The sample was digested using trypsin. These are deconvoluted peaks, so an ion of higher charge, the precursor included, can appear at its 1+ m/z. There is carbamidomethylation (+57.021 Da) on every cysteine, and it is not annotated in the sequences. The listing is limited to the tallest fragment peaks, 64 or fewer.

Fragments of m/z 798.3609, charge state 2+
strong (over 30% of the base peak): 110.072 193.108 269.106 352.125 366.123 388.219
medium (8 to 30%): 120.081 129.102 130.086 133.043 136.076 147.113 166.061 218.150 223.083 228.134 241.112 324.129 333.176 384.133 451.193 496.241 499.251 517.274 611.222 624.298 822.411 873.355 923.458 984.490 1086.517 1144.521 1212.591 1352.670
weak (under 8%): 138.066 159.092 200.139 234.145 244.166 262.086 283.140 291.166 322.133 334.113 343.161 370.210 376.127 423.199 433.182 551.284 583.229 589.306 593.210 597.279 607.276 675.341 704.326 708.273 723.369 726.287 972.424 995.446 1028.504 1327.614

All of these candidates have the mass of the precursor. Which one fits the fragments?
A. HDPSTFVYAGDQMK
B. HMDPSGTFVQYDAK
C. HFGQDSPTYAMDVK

B, which is HMDPSGTFVQYDAK. Matched b and y ion counts: 1 for A, 14 for B and 1 for C.

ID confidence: 99%
What each peak is:
immonium H 110.07
immonium F 120.08
y1-H2O 129.10
y1-NH3 130.09
immonium Y 136.08
y1 147.11
y2-H2O 200.14
y2 218.15
int VQ 228.13
a2 241.11
b2 269.11
y3 333.18
int PSGT 343.16
b3-H2O 366.12
b3 384.13
y4 496.24
y5-NH3 607.28
y5 624.30
b7-H2O 708.27
y6 723.37
b7 726.29
b8 873.36
b9 972.42
y9 1028.50
y11 1212.59
y12 1327.61